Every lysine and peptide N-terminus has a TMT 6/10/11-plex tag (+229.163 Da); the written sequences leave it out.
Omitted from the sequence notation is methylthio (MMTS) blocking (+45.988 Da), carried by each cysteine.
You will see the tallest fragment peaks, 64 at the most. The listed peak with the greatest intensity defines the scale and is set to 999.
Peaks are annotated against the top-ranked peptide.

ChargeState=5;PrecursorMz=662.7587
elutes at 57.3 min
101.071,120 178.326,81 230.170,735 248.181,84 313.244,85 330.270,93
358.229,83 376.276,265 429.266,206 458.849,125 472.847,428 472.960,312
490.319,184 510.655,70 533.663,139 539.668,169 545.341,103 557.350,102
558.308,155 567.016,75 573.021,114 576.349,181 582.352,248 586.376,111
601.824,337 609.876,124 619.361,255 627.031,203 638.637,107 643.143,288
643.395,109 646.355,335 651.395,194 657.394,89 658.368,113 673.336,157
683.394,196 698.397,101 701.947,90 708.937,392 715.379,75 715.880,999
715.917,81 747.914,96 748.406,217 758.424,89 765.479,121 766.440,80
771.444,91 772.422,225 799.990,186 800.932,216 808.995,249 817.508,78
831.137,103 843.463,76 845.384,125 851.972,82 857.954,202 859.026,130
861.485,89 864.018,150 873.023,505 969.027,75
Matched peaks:
* 376.276 = y_1 +K
* 490.319 = y_2 +N
* 619.361 = y_3 +E
* 748.406 = y_4 +E
* 861.485 = y_5 +L
* 609.876 = y_6 2+ +K
* 683.394 = y_7 2+ +M(+15.99)
* 747.914 = y_8 2+ +E
* 358.229 = b_2 +GA
* 429.266 = b_3 +A
* 558.308 = b_4 +E
* 673.336 = b_5 +D
* 845.384 = b_7 +GD
* 601.824 = b_8 2+ +K
* 658.368 = b_9 2+ +L
* 715.880 = b_10 2+ +D
* 772.422 = b_11 2+ +I
* 800.932 = b_12 2+ +G
* 857.954 = b_13 2+ +N
* 651.395 = y_7-CH4SO 2+
* 715.917 = y_8-CH4SO 2+
* 586.376 = int. DKL
* 643.395 = int. GDKL
* 230.170 = cleaved tag
First choice: GAAEDGDKLDIGNTEM(+15.99)KLEENK [very strong]
Modifications: oxidation on M16
Explained intensity: 47%
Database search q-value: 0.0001
Protein: B-cell receptor-associated protein 31 (Bcap31, Q61335)
Taxon: Mus musculus
Precursor neutral mass: 3308.757 Da
Stretches of unproven order: G1-A2, G6-D7

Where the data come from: The specimen is from Mus musculus. Recorded for this sample: strain: C57BL/6J; material: quadriceps muscle; extract: TiO2 phosphopeptide enrichment (acetyl-lysine flow-through); sex: male; mixed groups: young, aged, aged + Corylin, pooled reference. Proteins were subjected to digestion with trypsin. Data acquired on Orbitrap Fusion Lumos.